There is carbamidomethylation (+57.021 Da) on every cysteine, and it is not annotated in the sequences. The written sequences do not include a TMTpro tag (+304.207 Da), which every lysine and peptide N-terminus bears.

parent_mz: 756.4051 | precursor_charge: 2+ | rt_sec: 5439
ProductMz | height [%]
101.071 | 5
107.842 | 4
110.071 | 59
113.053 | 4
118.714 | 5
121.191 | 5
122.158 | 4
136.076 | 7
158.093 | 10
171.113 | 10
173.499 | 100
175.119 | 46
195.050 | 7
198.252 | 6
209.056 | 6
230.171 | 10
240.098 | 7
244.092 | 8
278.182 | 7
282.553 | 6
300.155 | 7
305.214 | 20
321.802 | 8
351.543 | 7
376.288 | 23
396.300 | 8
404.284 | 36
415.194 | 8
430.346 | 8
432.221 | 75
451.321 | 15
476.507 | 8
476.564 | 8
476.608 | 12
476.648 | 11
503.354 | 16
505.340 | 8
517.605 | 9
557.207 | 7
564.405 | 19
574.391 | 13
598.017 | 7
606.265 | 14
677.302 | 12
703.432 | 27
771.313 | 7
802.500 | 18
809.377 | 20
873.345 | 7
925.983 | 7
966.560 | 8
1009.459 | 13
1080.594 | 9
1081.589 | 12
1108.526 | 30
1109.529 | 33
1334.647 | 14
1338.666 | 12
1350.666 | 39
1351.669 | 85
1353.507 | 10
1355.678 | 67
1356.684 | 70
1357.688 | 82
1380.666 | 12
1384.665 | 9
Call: VVAEVYDQER
How sure: 99%
Modified residues: only the fixed ones; Precursor mass error: +0.3 ppm; Organism: Mus musculus; Observed mass: 1510.796 Da
Matched peaks:
m/z 101.071: imm(Q)
m/z 136.076: imm(Y)
m/z 158.093: y1-NH3
m/z 175.119: y1
m/z 300.155: VAE internal
m/z 305.214: intact tag
m/z 376.288: a1
m/z 404.284: b1
m/z 415.194: y3-NH3
m/z 432.221: y3
m/z 503.354: b2
m/z 574.391: b3
m/z 703.432: b4
m/z 802.500: b5
m/z 809.377: y6
m/z 1009.459: y8
m/z 1080.594: b7
m/z 1081.589: b7 isotope
m/z 1108.526: y9
m/z 1109.529: y9 isotope

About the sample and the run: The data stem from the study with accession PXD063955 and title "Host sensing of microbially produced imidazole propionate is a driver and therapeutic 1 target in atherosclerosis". Source species: Mus musculus. Enzymatic digestion was performed using trypsin. Instrument = Orbitrap Fusion; fragmentation = HCD.